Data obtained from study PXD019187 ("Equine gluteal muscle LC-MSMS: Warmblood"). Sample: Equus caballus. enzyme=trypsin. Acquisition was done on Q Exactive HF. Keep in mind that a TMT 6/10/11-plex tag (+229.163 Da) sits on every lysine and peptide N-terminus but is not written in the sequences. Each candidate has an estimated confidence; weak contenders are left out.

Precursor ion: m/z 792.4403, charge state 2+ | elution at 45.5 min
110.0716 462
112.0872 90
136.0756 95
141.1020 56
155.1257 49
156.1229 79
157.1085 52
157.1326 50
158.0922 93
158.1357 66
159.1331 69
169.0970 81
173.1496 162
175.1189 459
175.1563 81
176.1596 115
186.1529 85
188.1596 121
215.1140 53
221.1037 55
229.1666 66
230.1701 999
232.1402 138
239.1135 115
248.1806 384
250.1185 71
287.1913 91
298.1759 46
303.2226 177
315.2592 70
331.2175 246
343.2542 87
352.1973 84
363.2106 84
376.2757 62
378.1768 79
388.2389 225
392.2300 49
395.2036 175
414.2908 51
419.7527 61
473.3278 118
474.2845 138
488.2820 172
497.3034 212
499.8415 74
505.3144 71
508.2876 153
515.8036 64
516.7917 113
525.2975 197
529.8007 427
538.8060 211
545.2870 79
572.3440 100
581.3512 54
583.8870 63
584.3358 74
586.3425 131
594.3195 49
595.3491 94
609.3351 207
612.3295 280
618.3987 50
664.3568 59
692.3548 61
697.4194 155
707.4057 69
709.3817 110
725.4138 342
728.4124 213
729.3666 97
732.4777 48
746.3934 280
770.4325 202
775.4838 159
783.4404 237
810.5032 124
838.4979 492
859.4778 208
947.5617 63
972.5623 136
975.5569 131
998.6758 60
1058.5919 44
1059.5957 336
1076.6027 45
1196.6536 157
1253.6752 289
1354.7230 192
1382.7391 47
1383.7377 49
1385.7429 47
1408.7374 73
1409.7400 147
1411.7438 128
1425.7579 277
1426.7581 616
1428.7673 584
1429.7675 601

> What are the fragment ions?
175.1189 (y_1), 232.1402 (y_2), 395.2036 (y_3), 508.2876 (y_4), 609.3351 (y_5), 746.3934 (y_6), 859.4778 (y_7), 972.5623 (y_8), 1059.5957 (y_9), 1196.6536 (y_10), 1253.6752 (y_11), 331.2175 (b_1), 388.2389 (b_2), 525.2975 (b_3), 612.3295 (b_4), 725.4138 (b_5), 838.4979 (b_6), 419.7527 (b_6^2+), 975.5569 (b_7), 488.2820 (b_7^2+), 1076.6027 (b_8), 538.8060 (b_8^2+), 595.3491 (b_9^2+), 157.1085 (y_1-18), 158.0922 (y_1-17), 215.1140 (y_2-17), 378.1768 (y_3-17), 729.3666 (y_6-17), 594.3195 (b_4-18), 707.4057 (b_5-18), 1058.5919 (b_8-18), 529.8007 (b_8-18^2+), 586.3425 (b_9-18^2+), 303.2226 (a_1), 497.3034 (a_3), 584.3358 (a_4), 697.4194 (a_5), 810.5032 (a_6), 947.5617 (a_7), 783.4404 (precursor-18^2+), 221.1037 (internal HT-18), 239.1135 (internal HT), 352.1973 (internal LHT), 110.0716 (Imm-H), 112.0872 (Imm-R-17), 136.0756 (Imm-Y), 230.1701 (cleaved tag)

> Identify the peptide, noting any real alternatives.
TGHSLLHTLYGR
Conf.: 99%

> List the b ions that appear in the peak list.
b1, b2, b3, b4, b5, b6, b7, b8 and b9.